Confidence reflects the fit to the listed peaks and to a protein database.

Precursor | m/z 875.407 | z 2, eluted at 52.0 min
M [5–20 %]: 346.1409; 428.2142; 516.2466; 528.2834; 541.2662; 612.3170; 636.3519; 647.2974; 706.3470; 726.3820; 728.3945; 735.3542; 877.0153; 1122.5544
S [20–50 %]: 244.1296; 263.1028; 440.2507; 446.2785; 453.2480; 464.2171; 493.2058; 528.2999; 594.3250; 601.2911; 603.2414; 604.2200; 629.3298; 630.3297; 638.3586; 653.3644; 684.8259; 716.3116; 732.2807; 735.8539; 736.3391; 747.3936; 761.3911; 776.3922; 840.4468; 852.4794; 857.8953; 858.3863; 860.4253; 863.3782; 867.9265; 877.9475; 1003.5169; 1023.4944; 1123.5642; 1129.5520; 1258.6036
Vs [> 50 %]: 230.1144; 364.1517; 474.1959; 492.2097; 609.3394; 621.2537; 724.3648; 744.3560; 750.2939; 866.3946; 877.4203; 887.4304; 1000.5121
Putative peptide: FDTQEELYDYWLK (high, 98%)
Formula: C83H112N16O26
Monoisotopic mass: 1748.7934 Da
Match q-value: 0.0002
From protein: SusD/RagB family nutrient-binding outer membrane lipoprotein (E1J06_18920, A0A4R4HEP0)
Organism: Phocaeicola dorei
Precursor neutral mass: 1748.799 Da
Fragment ions:
887.43,y(6)
724.36,y(5)
621.25,b(5)
744.36,y(11) 2+
750.29,b(6)
230.11,internal TQ
1000.51,y(7)
474.20,b(4)-H2O
364.15,b(3)
492.21,b(4)
866.39,precursor-H2O 2+
609.34,y(4)
1129.55,y(8)
604.22,b(5)-NH3
446.28,y(3)
1258.60,y(9)
263.10,b(2)
464.22,a(4)
603.24,b(5)-H2O
732.28,b(6)-H2O
863.38,b(7)
684.83,y(10)-H2O 2+
735.85,y(11)-H2O 2+ iso1
346.14,b(3)-H2O
735.35,y(11)-H2O 2+

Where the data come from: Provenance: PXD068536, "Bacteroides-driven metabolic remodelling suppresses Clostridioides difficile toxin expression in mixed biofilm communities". organism=Phocaeicola dorei CL02T00C15. The study asks how Bacteroides species change Clostridioides difficile toxin expression in mixed biofilms. Proteomics compares Phocaeicola (Bacteroides) dorei biofilms grown alone with biofilms co-cultured with C. difficile, three biological replicates each. Conditions of this sample: strain: CL02T00C15; medium: SAB+ broth. Digestion was done with trypsin. The experiment used timsTOF Pro as its mass spectrometer.